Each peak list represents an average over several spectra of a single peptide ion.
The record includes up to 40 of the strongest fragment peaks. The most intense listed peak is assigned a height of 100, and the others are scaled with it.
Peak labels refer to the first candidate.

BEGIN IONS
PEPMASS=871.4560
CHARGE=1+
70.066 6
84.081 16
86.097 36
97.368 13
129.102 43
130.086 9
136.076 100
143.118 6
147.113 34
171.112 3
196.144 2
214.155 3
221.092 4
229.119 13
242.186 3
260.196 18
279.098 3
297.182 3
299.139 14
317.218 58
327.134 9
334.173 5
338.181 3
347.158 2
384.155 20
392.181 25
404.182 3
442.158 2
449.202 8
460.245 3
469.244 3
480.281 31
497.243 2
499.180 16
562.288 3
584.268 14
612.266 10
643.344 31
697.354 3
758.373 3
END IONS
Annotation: 147.113 [y1]; 260.196 [y2]; 317.218 [y3]; 480.281 [y4]; 643.344 [y5]; 758.373 [y6]; 229.119 [b2]; 392.181 [b3]; 612.266 [b5]; 129.102 [y1-H2O]; 242.186 [y2-H2O]; 584.268 [a5]; 143.118 [int(GL-CO)]; 171.112 [int(GL)]; 221.092 [int(YG)]; 279.098 [int(DY)]; 299.139 [int(YY-CO)]; 327.134 [int(YY)]; 334.173 [int(YGL)]; 384.155 [int(YYG)]; 442.158 [int(DYY)]; 497.243 [int(YYGL)]; 499.180 [int(DYYG)]; 84.081 [imm K-NH3]; 86.097 [imm L/I]; 136.076 [imm Y]
Match: LDYYGLK (0.99)
PTMs: none; Formula: C42H62N8O12; Source protein: Catalase-peroxidase (katG, P13029); Order not shown by the fragments: none

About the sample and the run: Material from Escherichia coli was analysed. Peptide fragmentation: HCD.